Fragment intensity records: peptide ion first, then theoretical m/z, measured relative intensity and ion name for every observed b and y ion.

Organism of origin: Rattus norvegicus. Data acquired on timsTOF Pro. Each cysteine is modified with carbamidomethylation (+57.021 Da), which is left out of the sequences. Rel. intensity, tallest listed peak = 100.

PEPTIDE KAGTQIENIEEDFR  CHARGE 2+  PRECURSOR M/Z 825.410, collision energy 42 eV
257.161	41	b3
322.187	75	y2
358.208	61	b4
437.214	20	y3
486.267	35	b5
566.257	49	y4
599.351	100	b6
695.299	90	y5
728.394	39	b7
808.384	51	y6
842.437	43	b8
922.427	29	y7
955.521	38	b9
1051.469	20	y8
1084.563	61	b10
1164.553	20	y9
1292.612	35	y10
1328.633	35	b12
1450.681	29	y12
1521.718	23	y13

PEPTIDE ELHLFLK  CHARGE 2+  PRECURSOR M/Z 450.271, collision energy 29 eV
260.197	23	y2
380.193	97	b3
407.265	90	y3
493.277	100	b4
520.349	77	y4
640.345	79	b5
657.408	58	y5
753.429	22	b6
770.492	28	y6

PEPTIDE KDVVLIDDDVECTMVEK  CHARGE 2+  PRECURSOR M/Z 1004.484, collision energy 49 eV
276.155	50	y2
442.266	74	b4
555.350	100	b5
607.312	70	y5
668.434	44	b6
896.385	74	y7
898.488	46	b8
995.454	52	y8
1340.534	42	y11

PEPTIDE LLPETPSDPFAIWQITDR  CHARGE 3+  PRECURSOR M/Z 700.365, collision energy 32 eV
391.194	95	y3
409.711	100	y6 2+
504.278	80	y4
554.318	45	b5
632.336	84	y5
818.416	95	y6
853.430	56	b8
931.500	72	y7
936.960	39	y16 2+
1002.537	67	y8
1149.605	60	y9
1168.589	36	b11

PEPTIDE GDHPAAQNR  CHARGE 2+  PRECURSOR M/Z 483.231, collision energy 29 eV
310.115	20	b3
478.204	25	b5
488.258	39	y4
559.295	18	y5
656.347	100	y6

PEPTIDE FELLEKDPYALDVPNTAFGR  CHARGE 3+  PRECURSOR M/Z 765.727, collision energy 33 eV
277.118	23	b2
379.209	31	y3
381.698	43	y7 2+
390.202	35	b3
450.246	30	y4
503.286	52	b4
545.288	50	y10 2+
551.294	18	y5
603.806	39	b10 2+
632.329	22	b5
660.348	35	b11 2+
665.337	35	y6
717.861	100	b12 2+
760.424	12	b6
762.389	81	y7
767.395	44	b13 2+
861.458	13	y8
875.451	19	b7
896.947	17	y16 2+
953.489	42	y17 2+
972.504	27	b8
976.485	28	y9
1010.031	16	y18 2+
1089.569	18	y10
1135.567	48	b9
1160.606	30	y11
1206.604	17	b10
1434.715	13	b12

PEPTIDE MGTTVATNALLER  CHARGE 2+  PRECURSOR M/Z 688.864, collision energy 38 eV
290.117	11	b3
304.162	36	y2
391.165	17	b4
417.246	38	y3
490.233	27	b5
530.330	29	y4
561.270	30	b6
601.367	20	y5
662.318	30	b7
715.410	35	y6
816.457	73	y7
847.398	23	b9
887.495	100	y8
960.482	4	b10
986.563	35	y9
1073.566	17	b11
1087.611	51	y10
1245.680	9	y12

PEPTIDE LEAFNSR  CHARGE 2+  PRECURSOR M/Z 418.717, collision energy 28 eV
243.134	37	b2
262.151	36	y2
376.194	28	y3
523.262	100	y4
594.299	68	y5
723.342	47	y6

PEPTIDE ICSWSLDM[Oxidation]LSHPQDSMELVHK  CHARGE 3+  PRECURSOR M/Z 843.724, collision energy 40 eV
284.172	28	y2
361.154	32	b3
547.233	25	b4
891.911	43	y15 2+
948.453	44	y16 2+
991.969	100	y17 2+
1085.009	40	y18 2+
1128.525	17	y19 2+
1208.540	17	y20 2+
1209.528	49	b10

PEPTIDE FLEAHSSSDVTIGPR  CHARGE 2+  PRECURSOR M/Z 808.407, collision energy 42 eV
390.202	97	b3
461.239	96	b4
598.298	56	b5
642.393	32	y6
844.452	42	y8
1018.516	28	y10
1155.575	100	y11

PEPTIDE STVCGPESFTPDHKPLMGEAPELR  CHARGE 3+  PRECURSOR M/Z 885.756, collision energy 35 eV
448.186	19	b4
771.400	53	y7
772.346	42	b14 2+
795.409	100	y14 2+
919.467	39	y16 2+
1076.031	47	y19 2+
1104.541	62	y20 2+
1184.557	28	y21 2+
1278.531	7	b12

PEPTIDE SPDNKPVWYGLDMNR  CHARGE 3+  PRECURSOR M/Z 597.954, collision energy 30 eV
535.229	37	y4
542.257	55	b5
544.264	100	b9 2+
648.313	55	y5
686.830	50	b12 2+
705.335	30	y6
738.378	45	b7
804.385	87	y13 2+
868.398	50	y7
924.457	51	b8

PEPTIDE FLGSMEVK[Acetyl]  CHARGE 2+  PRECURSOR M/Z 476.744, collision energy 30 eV
536.254	18	b5
548.275	29	y4
635.307	7	y5
665.296	16	b6
692.328	100	y6
805.412	17	y7